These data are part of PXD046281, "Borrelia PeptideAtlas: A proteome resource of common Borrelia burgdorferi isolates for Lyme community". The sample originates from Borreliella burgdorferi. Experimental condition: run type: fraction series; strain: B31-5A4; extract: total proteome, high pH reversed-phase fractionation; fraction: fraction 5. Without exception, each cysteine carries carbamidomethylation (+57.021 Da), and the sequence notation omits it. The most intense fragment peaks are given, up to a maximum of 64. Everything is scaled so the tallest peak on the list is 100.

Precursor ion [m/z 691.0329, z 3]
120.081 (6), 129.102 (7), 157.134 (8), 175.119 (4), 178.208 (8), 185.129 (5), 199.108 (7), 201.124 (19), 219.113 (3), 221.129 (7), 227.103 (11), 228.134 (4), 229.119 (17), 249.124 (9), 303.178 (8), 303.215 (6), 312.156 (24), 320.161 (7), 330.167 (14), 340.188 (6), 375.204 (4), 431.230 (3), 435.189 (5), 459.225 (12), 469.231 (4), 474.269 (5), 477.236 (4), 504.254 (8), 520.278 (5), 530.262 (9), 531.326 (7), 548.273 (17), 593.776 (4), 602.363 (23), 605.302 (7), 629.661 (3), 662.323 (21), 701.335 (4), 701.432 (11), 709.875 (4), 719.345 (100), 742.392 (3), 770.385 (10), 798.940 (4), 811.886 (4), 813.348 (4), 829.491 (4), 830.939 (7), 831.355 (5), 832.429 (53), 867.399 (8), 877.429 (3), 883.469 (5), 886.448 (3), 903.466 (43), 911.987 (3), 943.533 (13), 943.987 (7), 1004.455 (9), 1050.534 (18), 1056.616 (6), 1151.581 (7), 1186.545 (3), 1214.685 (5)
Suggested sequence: IAPELEGM[+15.9949]SALNQVAIDRK (prob. 99%)
Modifications: oxidation on M8; Theoretical neutral mass: 2070.0779 Da; Precursor mass error: -0.5 ppm; Matched intensity: 19%; Bonds covered: 11 of 18; Measured neutral mass: 2070.077 Da
Matched peaks: y5 602.36; y8 943.53; y6 701.43; a2 157.13; y4 531.33; y17^2+ 943.99; y1-H2O 129.10; y15^2+ 830.94; y2 303.22; y9 1056.62; b2 185.13; y11 1214.69; y7 829.49; y13^2+ 709.88; y15-CH4SO^2+ 798.94; y17-CH4SO^2+ 911.99; y16-H2O^2+ 886.45; y17^3+ 629.66